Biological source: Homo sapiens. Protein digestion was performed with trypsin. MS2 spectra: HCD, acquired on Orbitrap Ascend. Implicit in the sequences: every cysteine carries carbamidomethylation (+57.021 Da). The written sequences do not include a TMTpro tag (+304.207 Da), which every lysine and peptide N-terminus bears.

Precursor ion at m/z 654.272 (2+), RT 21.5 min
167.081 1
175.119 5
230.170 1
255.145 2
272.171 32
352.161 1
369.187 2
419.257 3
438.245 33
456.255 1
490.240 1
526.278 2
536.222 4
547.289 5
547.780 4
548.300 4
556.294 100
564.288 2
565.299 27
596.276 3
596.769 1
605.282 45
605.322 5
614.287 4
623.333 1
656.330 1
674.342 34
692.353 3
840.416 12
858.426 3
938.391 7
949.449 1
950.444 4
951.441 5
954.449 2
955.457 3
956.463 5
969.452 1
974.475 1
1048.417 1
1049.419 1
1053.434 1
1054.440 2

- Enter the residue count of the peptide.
  Number of residues: 8.

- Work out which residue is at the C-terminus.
  The residue is arginine (R).

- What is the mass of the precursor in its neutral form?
  1306.529 Da, the result of (m/z minus 1.00728) times 2.

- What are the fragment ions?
  175.119 y1 +R | 272.171 y2 +P | 536.222 y4 +PS(ph) | 419.257 b1 +N | 548.300 b2 +E | 605.322 b3 +G | 255.145 y2-NH3 | 438.245 y4-H3PO4 | 674.342 b4-H3PO4 | 938.391 b6-H3PO4 | 605.282 parent-H3PO4 2+

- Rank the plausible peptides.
  #1 NEGS(ph)PS(ph)PR (confidence 99%)